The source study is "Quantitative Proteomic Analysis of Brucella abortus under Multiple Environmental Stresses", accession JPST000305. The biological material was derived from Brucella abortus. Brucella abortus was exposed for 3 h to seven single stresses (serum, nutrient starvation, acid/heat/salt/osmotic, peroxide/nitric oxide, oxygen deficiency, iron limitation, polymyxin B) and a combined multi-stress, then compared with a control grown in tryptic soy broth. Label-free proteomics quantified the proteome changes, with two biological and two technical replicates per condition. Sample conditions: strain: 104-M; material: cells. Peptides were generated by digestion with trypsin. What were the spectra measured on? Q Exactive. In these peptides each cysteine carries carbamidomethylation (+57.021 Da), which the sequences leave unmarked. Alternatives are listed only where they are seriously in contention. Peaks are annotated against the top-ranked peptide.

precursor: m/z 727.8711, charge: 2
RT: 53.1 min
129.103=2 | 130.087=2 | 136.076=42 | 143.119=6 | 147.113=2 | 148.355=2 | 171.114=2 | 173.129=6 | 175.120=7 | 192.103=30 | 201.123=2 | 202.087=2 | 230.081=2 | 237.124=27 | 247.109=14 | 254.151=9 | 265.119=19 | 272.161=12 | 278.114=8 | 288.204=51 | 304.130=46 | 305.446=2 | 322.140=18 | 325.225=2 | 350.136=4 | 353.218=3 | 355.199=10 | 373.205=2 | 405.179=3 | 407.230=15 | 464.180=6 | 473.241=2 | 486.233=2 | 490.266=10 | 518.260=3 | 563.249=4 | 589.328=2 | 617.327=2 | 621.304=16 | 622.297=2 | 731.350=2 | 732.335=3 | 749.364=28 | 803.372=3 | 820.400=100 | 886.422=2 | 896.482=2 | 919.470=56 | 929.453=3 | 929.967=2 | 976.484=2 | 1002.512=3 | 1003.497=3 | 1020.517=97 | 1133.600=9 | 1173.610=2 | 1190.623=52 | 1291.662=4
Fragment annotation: 175.12 y(1); 288.20 y(2); 490.27 y(4); 621.30 y(5); 749.36 y(6); 820.40 y(7); 919.47 y(8); 1020.52 y(9); 1133.60 y(10); 1190.62 y(11); 1291.66 y(12); 265.12 b(2); 322.14 b(3); 473.24 y(4)-NH3; 731.35 y(6)-H2O; 732.34 y(6)-NH3; 803.37 y(7)-NH3; 1002.51 y(9)-H2O; 1003.50 y(9)-NH3; 247.11 b(2)-H2O; 304.13 b(3)-H2O; 518.26 b(5)-H2O; 617.33 b(6)-H2O; 237.12 a(2); 143.12 internal GL-CO; 171.11 internal GL; 173.13 internal TV-CO; 201.12 internal TV; 254.15 internal TGL-H2O; 272.16 internal TGL; 136.08 imm Y
Leading candidate: YTGLTVAQMSDLR
P(correct): 99%
Modifications: none
Chemical formula: C62H103N17O21S
Calculated mass: 1453.7235 Da
Bonds covered: 11 of 12
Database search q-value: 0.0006
Species: Brucella abortus
Neutral mass: 1453.728 Da
Order not fixed by the main ion series: S10-D11